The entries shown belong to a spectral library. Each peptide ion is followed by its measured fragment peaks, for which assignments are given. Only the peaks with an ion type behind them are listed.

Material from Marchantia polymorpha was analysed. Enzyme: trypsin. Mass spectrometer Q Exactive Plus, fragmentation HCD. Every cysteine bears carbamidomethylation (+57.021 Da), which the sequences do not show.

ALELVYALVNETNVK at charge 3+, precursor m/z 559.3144
136.075 [34] [immonium Y] 147.112 [15] [y1] 157.133 [79] [a2] 185.128 [49] [b2] 185.164 [16] [internal LV-CO]
213.159 [9] [internal LV] 215.139 [15] [internal LE-CO] 216.097 [10] [internal TN] 235.107 [10] [internal YA] 243.133 [25] [internal LE]
244.092 [11] [internal NE] 246.179 [8] [y2] 314.170 [24] [b3] 334.175 [8] [internal VYA] 342.202 [9] [internal ELV]
348.191 [10] [internal YAL] 360.225 [12] [y3] 427.253 [18] [b4] 461.271 [31] [y4] 526.323 [15] [b5]
590.313 [26] [y5] 687.329 [14] [y6-NH3] 689.386 [15] [b6] 704.354 [100] [y6] 760.421 [22] [b7]
786.394 [7] [y7-NH3] 803.423 [46] [y7] 916.505 [17] [y8] 987.537 [14] [y9] 1150.608 [9] [y10]
Confidence: 99%

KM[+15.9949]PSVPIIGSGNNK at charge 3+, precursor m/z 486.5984
129.102 [37] [y1-H2O] 130.086 [11] [y1-NH3] 143.118 [24] [internal IG-CO] 147.113 [12] [y1] 171.113 [16] [internal IG]
183.149 [29] [internal PI-CO] 211.143 [13] [internal PI] 261.156 [11] [y2] 266.151 [7] [internal PSV-H2O] 284.161 [10] [internal PSV]
328.675 [22] [b6++] 432.220 [11] [y4] 495.291 [7] [b5-CH4SO] 519.251 [20] [y5] 558.264 [8] [y6-H2O]
559.292 [100] [b5] 576.273 [94] [y6] 672.334 [6] [y7-NH3] 689.356 [54] [y7] 769.424 [48] [b7]
802.438 [7] [y8]
Confidence: 99%